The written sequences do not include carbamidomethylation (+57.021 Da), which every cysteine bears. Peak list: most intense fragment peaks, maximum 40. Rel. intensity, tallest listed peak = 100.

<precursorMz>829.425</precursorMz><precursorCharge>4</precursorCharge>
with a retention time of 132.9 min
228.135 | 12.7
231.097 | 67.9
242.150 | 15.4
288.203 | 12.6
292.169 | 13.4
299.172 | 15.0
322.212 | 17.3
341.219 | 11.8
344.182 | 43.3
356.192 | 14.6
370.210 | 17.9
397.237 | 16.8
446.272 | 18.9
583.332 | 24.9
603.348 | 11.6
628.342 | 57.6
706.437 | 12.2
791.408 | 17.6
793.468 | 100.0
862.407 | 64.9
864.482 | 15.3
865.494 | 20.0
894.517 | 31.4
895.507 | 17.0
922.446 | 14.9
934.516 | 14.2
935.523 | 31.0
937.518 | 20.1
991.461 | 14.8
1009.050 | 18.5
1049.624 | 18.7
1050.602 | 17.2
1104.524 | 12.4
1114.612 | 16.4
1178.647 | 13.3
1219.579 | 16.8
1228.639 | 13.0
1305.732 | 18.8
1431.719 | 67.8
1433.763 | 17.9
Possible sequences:
#1 TEIVQLLLQHM[Oxidation]AHPDAATTNGYTPLHISAR [0.90]
Mods: oxidation on M11
Intensity explained: 37%
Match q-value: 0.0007
Source protein: Ankyrin-2 (Ank2, Q8C8R3)
Position in protein: 510-539
Species: Mus musculus
Peak assignments: 446.272 = y4 | 583.332 = y5 | 292.169 = y5++ | 793.468 = y7 | 397.237 = y7++ | 894.517 = y8 | 1114.612 = y10 | 1228.639 = y11 | 231.097 = b2 | 344.182 = b3 | 341.219 = int(IVQ)

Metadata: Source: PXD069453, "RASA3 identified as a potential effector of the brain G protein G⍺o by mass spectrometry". This sample is of Mus musculus origin. Proteins were subjected to digestion with trypsin. Instrument: Q Exactive Plus (fragmentation by HCD).